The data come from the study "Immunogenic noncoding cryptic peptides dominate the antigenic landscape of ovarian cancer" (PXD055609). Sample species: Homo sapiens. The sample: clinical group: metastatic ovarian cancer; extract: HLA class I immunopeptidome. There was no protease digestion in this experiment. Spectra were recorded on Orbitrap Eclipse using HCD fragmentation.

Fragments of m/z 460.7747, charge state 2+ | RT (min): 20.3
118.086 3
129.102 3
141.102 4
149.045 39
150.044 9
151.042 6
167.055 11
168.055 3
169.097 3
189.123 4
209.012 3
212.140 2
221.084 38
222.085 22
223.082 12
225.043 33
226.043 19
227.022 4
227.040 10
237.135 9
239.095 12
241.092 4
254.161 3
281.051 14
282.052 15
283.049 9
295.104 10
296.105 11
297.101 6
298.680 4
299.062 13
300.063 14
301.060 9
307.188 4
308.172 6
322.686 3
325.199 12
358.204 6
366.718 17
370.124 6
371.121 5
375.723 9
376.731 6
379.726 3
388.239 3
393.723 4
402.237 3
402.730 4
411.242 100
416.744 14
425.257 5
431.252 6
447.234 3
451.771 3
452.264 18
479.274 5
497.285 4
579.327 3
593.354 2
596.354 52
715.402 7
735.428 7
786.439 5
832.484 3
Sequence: APRPGPRAV, 99%
Calculated mass: 919.5352 Da
Precursor mass error: -0.4 ppm
Matched intensity: 29%
Measured neutral mass: 919.535 Da
Assignments: 118.086 = y1 | 141.102 = a2 | 169.097 = b2 | 189.123 = y2 | 298.680 = y6++ | 307.188 = b3-H2O | 308.172 = b3-NH3 | 325.199 = b3 | 358.204 = b7-NH3++ | 366.718 = b7++ | 376.731 = y7++ | 393.723 = b8-NH3++ | 402.237 = b8++ | 416.744 = y8-NH3++ | 425.257 = y8++ | 451.771 = parent-H2O++ | 452.264 = parent-NH3++ | 479.274 = b5 | 579.327 = y6-NH3 | 596.354 = y6 | 715.402 = b7-NH3 | 735.428 = y7-NH3 | 786.439 = b8-NH3 | 832.484 = y8-NH3